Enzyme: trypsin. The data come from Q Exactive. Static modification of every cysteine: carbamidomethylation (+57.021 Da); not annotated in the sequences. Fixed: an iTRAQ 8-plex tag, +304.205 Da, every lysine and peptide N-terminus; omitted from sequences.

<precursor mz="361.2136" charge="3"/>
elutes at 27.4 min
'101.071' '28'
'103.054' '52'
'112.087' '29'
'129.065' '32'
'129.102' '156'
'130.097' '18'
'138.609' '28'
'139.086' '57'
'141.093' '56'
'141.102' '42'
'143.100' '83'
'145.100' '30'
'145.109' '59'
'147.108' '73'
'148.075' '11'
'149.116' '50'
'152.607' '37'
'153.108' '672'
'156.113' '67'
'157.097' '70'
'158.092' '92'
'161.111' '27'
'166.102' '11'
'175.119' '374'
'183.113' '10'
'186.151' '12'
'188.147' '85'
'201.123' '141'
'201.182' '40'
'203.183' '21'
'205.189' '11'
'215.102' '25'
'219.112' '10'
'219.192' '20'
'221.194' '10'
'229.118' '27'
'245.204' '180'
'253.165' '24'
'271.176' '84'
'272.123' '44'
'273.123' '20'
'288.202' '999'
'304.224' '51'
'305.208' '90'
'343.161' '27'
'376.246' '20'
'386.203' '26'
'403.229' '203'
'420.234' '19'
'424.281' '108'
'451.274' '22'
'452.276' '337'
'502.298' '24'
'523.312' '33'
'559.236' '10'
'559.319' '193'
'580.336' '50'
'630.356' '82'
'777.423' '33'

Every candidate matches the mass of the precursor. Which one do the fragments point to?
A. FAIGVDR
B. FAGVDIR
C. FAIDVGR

Result: B, FAGVDIR.

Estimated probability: 99%
Marked peaks:
* 175.119 = y1
* 288.202 = y2
* 403.229 = y3
* 502.298 = y4
* 559.319 = y5
* 630.356 = y6
* 452.276 = b1
* 523.312 = b2
* 580.336 = b3
* 158.092 = y1-17
* 271.176 = y2-17
* 386.203 = y3-17
* 424.281 = a1
* 101.071 = int. AG-28
* 129.065 = int. AG
* 129.102 = int. GV-28
* 157.097 = int. GV
* 201.123 = int. DI-28
* 215.102 = int. VD
* 229.118 = int. DI
* 272.123 = int. GVD
* 343.161 = int. AGVD
* 112.087 = immonium R-17